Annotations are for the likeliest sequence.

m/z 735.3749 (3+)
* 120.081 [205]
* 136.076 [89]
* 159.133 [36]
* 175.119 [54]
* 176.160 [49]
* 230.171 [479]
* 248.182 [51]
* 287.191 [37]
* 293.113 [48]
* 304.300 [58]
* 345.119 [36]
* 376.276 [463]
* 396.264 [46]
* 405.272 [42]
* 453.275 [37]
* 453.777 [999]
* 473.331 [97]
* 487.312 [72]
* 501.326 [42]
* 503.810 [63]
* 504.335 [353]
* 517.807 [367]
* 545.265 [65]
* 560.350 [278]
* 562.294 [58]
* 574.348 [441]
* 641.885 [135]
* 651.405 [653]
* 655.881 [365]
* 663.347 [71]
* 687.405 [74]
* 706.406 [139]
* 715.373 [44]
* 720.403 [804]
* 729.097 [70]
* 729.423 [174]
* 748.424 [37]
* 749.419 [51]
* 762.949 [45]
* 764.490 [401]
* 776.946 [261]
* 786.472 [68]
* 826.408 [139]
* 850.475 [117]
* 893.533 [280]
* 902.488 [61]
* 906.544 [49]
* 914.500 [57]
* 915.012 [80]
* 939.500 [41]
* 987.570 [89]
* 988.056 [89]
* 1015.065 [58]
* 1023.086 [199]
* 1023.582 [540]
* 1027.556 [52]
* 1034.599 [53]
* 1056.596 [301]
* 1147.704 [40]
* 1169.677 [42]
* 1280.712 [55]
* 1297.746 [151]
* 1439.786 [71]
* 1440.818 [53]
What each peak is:
mz,ion
175.12,y1
562.29,y5
663.35,y6
826.41,y7
939.50,y8
501.33,b3
687.41,b4
786.47,b5
545.27,y5-NH3
473.33,a3
120.08,F immonium
136.08,Y immonium
230.17,cleaved tag
Proposed peptides:
1. (+229.16)-TGLWVGDC(+57.02)FIYTSSVNR [0.90]
Modified residues: a TMT 6/10/11-plex tag on the N-terminus and carbamidomethylation on C8; Theoretical neutral mass: 2203.0935 Da; Share of listed intensity explained: 14%; Source protein: Coatomer subunit beta' (Copb2, O35142); Protein positions: 526-542; Species: Rattus norvegicus; Observed mass: 2203.103 Da; Residues whose order the peaks leave open: T1-L3, G6-F9, S13-N16
Probable second peptide in the scan: (+229.16)-GFK(+229.16)DQIYEIFQK(+229.16)/3 at m/z 735.10, with y1 376.28, y2 504.34, y3 651.41, y4 764.49, y5 893.53, b4 906.54, y6 1056.60, y7 1169.68, y8 1297.75

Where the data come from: Sampled organism(s): Rattus norvegicus. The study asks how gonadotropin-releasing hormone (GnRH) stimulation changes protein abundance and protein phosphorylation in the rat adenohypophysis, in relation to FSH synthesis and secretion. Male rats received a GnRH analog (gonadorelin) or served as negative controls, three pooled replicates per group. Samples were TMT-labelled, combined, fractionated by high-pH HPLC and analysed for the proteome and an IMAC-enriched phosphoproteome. The proteins underwent trypsin digestion. Acquired on Q Exactive HF with HCD.